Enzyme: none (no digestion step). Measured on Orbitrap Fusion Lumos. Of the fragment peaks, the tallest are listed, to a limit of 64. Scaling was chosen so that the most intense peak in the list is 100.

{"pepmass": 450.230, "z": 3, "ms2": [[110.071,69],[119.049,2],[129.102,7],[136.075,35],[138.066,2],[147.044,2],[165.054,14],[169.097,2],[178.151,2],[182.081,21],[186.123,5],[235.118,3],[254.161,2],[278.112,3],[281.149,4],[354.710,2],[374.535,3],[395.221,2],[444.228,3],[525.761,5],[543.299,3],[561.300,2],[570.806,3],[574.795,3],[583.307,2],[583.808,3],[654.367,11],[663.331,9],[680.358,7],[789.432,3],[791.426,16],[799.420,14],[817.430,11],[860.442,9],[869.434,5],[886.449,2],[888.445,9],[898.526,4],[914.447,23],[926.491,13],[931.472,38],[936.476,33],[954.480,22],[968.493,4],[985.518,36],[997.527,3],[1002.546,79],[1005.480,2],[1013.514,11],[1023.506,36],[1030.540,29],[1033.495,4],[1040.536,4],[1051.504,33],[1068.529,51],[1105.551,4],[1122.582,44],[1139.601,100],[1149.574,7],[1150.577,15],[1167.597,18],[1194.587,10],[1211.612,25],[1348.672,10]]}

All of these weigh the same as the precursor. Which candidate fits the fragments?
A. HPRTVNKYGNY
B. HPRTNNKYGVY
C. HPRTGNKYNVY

C

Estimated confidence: firm
Explained peaks: 110.071 (Imm-H), 136.075 (Imm-Y), 182.081 (y1+), 235.118 (b2+), 281.149 (y2+), 444.228 (parent-H2O+++), 525.761 (b9-H2O++), 654.367 (int PRTGNK), 663.331 (b6+), 791.426 (b7+), 926.491 (a8+), 936.476 (b8-H2O+), 954.480 (b8+), 1040.536 (a9+), 1051.504 (b9-NH3+), 1068.529 (b9+), 1139.601 (a10+), 1149.574 (b10-H2O+), 1150.577 (b10-NH3+), 1167.597 (b10+), 1194.587 (y10-NH3+), 1211.612 (y10+), 1348.672 (parent+)